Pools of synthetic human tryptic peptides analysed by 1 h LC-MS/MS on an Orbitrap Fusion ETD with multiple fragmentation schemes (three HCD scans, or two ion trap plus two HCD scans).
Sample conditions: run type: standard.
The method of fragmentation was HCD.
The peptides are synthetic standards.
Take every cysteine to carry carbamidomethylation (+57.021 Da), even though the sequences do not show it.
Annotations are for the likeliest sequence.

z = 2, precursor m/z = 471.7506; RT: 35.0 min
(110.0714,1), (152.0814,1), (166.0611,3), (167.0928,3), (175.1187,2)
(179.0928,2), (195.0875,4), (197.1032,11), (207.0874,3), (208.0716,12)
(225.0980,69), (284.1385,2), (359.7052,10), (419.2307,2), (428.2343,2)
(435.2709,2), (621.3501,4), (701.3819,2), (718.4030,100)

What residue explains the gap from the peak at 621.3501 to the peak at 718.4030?
Difference 97.0529, in line with proline (P) (residue mass 97.0528).

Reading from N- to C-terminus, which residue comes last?
Arginine, R.

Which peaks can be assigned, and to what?
  175.1187 y1 +R
  435.2709 y3 +LF
  621.3501 y4 +W
  718.4030 y5 +P
  359.7052 y5^2+
  428.2343 y6^2+ +H
  225.0980 b2 +SH
  701.3819 y5-NH3
  207.0874 b2-H2O
  197.1032 a2
  284.1385 internal PW
  110.0714 Imm-H

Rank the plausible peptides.
SHPWLFR, probability 99%